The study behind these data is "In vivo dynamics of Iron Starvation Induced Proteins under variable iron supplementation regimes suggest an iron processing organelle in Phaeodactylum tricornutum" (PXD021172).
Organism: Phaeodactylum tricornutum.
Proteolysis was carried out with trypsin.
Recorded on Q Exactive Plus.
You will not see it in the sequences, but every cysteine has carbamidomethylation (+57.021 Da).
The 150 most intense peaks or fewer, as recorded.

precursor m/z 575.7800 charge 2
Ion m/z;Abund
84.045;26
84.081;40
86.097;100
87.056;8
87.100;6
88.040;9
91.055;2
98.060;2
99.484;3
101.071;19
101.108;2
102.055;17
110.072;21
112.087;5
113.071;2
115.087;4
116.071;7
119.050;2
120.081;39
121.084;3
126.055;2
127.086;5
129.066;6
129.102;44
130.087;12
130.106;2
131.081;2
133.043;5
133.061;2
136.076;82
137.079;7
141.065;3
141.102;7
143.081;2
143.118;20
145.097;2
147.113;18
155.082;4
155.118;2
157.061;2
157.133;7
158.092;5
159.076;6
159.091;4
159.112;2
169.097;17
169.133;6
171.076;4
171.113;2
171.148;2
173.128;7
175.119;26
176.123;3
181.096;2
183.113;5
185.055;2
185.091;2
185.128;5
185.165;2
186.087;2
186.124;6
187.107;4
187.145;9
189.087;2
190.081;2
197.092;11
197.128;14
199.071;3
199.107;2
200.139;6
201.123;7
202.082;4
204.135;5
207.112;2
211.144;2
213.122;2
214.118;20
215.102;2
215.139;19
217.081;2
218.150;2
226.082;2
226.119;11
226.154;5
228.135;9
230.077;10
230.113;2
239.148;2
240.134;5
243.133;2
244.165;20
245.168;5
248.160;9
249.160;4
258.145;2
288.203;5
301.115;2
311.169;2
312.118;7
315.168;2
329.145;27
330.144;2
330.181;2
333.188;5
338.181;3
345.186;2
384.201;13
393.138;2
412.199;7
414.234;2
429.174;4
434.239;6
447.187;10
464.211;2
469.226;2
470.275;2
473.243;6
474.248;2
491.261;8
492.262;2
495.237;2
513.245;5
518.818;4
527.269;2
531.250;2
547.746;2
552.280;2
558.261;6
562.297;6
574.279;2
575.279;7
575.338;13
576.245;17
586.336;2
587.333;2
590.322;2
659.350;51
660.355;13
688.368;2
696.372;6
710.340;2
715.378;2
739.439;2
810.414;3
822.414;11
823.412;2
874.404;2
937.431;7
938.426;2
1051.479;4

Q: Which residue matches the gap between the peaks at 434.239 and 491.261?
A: Observed 57.022, residue mass 57.021, matched to glycine (G).

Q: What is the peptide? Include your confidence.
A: VNDYPAGWTK 0.99

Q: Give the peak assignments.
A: 147.113 = y1+; 248.160 = y2+; 434.239 = y3+; 491.261 = y4+; 562.297 = y5+; 659.350 = y6+; 330.181 = y6++; 822.414 = y7+; 937.431 = y8+; 469.226 = y8++; 1051.479 = y9+; 214.118 = b2+; 329.145 = b3+; 129.102 = y1-H2O+; 130.087 = y1-NH3+; 197.092 = b2-NH3+; 312.118 = b3-NH3+; 186.124 = a2+; 226.119 = internal-PAG; 393.138 = internal-NDY; 412.199 = internal-PAGW; 447.187 = internal-DYPA; 513.245 = internal-PAGWT; 84.081 = K-NH3 immonium; 87.056 = N immonium; 88.040 = D immonium; 101.108 = K immonium; 136.076 = Y immonium; 159.091 = W immonium; 130.106 = y1-H2O+ 13C; 137.079 = Y immonium 13C; 492.262 = y4+ 13C; 660.355 = y6+ 13C; 823.412 = y7+ 13C; 938.426 = y8+ 13C

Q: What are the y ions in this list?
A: y1, y2, y3, y4, y5, y6, y7, y8 and y9.

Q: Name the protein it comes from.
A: Carboxypeptidase (PTTT1_LOCUS10704, A0A8J9SH65), residues 411 to 420.

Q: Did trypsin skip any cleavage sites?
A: No.